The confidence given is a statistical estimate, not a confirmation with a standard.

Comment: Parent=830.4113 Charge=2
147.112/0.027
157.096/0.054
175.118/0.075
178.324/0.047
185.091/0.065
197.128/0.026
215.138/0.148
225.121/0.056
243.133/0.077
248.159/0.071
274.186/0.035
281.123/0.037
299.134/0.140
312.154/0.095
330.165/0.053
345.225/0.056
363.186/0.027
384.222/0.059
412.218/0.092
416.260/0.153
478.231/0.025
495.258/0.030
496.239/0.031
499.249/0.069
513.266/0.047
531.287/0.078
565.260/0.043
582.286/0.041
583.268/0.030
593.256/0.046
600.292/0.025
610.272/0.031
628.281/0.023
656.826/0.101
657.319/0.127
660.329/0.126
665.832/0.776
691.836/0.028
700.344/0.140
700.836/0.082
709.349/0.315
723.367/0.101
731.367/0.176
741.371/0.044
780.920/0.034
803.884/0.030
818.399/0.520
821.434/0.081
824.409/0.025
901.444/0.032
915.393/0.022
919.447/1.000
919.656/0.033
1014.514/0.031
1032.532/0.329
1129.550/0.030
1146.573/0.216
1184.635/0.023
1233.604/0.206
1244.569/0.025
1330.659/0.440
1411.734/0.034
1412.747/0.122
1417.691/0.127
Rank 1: ELSPSNITSAEDAAVR
Certainty: 0.50
Other candidates: ELSPSNLTSAEDAAVR, 0.50
I/L variants: identical fragment masses.
What each peak is (first sequence):
| m/z | ion |
|---|---|
| 919.447 | y9 |
| 665.832 | y13++ |
| 818.399 | y8 |
| 1330.659 | y13 |
| 1032.532 | y10 |
| 709.349 | y14++ |
| 1146.573 | y11 |
| 1233.604 | y12 |
| 731.367 | y7 |
| 416.260 | y4 |
| 215.138 | a2 |
| 700.344 | y14-H2O++ |
| 299.134 | PSN internal |
| 657.319 | y13-NH3++ |
| 1417.691 | y14 |
| 660.329 | y6 |
| 656.826 | y13-H2O++ |
| 723.367 | b7-H2O |
| 312.154 | b3-H2O |
| 412.218 | PSNI internal |
| 700.836 | y14-NH3++ |
| 531.287 | y5 |
| 243.133 | b2 |
| 175.118 | y1 |
| 185.091 | SP internal |
| 345.225 | y3 |
| 225.121 | b2-H2O |
| 157.096 | SP-CO internal |
| 330.165 | b3 |
| 513.266 | PSNIT internal |
| 741.371 | b7 |
| 281.123 | PSN-H2O internal |
| 274.186 | y2 |
| 901.444 | y9-H2O |
| 496.239 | b5-H2O |
| 1014.514 | y10-H2O |
| 824.409 | b8-H2O |
| 1244.569 | b12 |

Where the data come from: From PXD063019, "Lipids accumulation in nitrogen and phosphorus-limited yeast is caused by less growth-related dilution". Species in the dataset: Yarrowia lipolytica and Rhodotorula toruloides. Experimental condition: strain: IFO0880; material: cells; method: label-free data-dependent acquisition, Orbitrap Fusion Lumos. The protein sample was treated with trypsin for digestion. Fragmentation technique: HCD.